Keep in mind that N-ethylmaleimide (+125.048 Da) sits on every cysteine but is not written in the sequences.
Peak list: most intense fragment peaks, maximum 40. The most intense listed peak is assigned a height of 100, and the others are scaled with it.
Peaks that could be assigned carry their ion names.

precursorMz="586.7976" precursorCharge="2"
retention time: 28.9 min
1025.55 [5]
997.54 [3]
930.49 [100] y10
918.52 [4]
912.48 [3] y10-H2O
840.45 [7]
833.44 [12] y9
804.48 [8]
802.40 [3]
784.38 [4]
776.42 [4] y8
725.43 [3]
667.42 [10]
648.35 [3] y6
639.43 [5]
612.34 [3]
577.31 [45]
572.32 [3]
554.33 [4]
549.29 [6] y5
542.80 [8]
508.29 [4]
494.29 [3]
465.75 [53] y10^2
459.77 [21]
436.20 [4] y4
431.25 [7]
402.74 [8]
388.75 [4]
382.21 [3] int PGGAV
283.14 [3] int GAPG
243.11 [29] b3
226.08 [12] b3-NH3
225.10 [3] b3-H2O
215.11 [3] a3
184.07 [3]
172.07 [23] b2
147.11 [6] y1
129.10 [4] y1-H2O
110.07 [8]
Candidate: NGAPGGAVLSSDK
Certainty: near certain
Chemical formula: C48H81N15O19
Theoretical neutral mass: 1171.5833 Da
Mass error: -2.3 ppm
Intensity explained: 61%
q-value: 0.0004
Order not fixed by the main ion series: N1-G2, G6-A7, S10-D12

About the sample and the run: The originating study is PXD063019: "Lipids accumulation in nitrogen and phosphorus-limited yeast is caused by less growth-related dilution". Species in the dataset: Yarrowia lipolytica and Rhodotorula toruloides. Conditions of this sample: strain: IFO0880; material: cells; method: label-free data-dependent acquisition, Orbitrap Fusion Lumos. Protein cleavage by trypsin. Which fragmentation method? HCD.